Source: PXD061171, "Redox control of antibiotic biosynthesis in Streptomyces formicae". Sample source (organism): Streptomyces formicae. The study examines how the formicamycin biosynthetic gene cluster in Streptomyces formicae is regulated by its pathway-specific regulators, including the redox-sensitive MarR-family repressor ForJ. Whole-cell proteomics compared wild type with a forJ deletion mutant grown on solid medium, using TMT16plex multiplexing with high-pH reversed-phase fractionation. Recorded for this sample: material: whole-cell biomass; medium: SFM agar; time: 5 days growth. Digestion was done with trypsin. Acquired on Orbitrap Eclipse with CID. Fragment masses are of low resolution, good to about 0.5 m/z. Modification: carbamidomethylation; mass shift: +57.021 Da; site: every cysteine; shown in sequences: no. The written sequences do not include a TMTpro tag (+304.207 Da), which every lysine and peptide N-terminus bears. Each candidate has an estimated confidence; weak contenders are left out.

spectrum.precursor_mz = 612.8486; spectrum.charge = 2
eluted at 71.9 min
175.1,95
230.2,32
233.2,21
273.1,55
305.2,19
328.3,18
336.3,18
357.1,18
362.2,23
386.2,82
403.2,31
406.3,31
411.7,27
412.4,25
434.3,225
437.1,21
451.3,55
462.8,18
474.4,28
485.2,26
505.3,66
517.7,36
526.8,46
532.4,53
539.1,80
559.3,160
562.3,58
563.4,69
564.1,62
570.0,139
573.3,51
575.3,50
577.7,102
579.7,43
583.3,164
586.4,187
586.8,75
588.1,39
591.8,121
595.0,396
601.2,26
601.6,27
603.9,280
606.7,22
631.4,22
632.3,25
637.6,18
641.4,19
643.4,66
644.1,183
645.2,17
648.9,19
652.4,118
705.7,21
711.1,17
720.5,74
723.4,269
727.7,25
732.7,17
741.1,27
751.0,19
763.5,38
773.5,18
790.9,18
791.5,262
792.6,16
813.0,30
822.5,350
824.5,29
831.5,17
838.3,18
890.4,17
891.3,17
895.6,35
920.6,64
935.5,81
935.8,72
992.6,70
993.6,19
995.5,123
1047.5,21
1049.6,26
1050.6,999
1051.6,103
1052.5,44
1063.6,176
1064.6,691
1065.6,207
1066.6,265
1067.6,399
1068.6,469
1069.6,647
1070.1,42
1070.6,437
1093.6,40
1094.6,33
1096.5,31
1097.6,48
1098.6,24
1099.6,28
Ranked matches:
1. EAFAVLDR (firm)
Calculated monoisotopic mass: 1223.6835 Da
Precursor mass error: -0.7 ppm
Cleavages seen: 7 of 7
Source protein: Protein containing aminopeptidase domain (KY5_0152c, A0A291Q0F9)
Protein positions: 338-345
Order not shown by the fragments: none
Marked peaks: y1+ (175.1); y3-NH3+ (386.2); y3+ (403.2); a1+ (406.3); b1+ (434.3); b2+ (505.3); y5+ (573.3); parent-H2O++ (603.9); b3+ (652.4); y6+ (720.5); b4+ (723.4); y7+ (791.5); y7+ isotope (792.6); b5+ (822.5); b6+ (935.5); b7+ (1050.6); b7+ isotope (1051.6)